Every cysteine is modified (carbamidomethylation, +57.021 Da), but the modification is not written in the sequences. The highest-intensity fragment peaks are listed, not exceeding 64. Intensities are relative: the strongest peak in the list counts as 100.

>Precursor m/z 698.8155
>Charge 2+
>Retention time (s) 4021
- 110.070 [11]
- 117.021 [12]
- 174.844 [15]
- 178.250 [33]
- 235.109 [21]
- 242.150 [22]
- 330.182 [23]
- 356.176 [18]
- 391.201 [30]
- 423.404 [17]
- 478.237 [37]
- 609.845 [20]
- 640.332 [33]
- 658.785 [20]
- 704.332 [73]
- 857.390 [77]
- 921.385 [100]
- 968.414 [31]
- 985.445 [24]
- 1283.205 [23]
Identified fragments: 921.385 [y8]; 857.390 [y8-CH4SO]; 704.332 [y6]; 478.237 [y4]; 640.332 [y6-CH4SO]; 391.201 [y3]; 985.445 [y9-CH4SO]; 330.182 [b3-H2O]; 242.150 [int LQ]; 235.109 [b2]
Ranked matches:
1. FSLQGCPESPM(+15.99)K (confidence 90%)
Modifications: oxidation on M11; Molecular formula: C59H93N15O20S2; Cleavages seen: 5 of 11; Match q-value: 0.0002; Species: Caenorhabditis elegans; Measured neutral mass: 1395.616 Da; Residues whose order the peaks leave open: F1-S2, L3-Q4, G5-C6, P7-E8, P10-K12

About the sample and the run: The sample was taken from Caenorhabditis elegans. The enzyme used for digestion was trypsin. Which instrument and fragmentation? Orbitrap Fusion Lumos and HCD.